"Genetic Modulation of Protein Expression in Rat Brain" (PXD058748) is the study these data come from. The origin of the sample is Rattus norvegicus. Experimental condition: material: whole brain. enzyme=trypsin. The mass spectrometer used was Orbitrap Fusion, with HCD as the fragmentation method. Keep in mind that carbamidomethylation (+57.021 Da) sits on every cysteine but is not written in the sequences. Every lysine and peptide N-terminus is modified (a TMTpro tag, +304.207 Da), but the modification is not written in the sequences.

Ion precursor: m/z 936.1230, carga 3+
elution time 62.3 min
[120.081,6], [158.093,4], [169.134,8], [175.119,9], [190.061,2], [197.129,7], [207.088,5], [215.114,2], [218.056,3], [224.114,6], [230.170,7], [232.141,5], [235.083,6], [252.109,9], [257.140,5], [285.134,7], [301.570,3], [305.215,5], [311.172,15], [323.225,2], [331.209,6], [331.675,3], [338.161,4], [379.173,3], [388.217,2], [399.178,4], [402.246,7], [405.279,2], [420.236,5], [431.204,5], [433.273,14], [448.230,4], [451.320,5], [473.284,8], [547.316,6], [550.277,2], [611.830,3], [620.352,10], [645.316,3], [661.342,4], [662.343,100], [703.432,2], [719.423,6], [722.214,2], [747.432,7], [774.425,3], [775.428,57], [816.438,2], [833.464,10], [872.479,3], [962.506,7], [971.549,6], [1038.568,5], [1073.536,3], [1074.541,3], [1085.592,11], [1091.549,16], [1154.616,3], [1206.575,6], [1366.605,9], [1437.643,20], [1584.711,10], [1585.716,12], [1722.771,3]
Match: QNDIPVNHFACDEENVFAAVGR
P(correct): 99%
Other candidates: -
PTMs: only the fixed ones
Molecular formula: C115[13C]7H185N33[15N]2O39S
Calculated mass: 2805.3465 Da
Precursor mass error: +0.2 ppm
Intensity explained: 85%
Bond coverage: 21 of 21
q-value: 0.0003
Order taken from the database: none
Fragment assignments:
175.12 y1
232.14 y2
331.21 y3
402.25 y4
473.28 y5
620.35 y6
719.42 y7
833.46 y8
962.51 y9
1091.55 y10
1206.58 y11
1366.61 y12
1437.64 y13
1584.71 y14
433.27 b1
547.32 b2
662.34 b3
775.43 b4
872.48 b5
971.55 b6
1085.59 b7
611.83 b8^2
158.09 y1-NH3
215.11 y2-NH3
816.44 y8-NH3
1073.54 y10-H2O
645.32 b3-NH3
405.28 a1
747.43 a4
169.13 int. PV-CO
197.13 int. PV
224.11 int. NH-CO
252.11 int. NH
257.14 int. HF-CO
285.13 int. HF
311.17 int. PVN
399.18 int. NHF
448.23 int. PVNH
120.08 Imm-F
305.22 whole tag
1074.54 y10-H2O iso1
1585.72 y14 iso1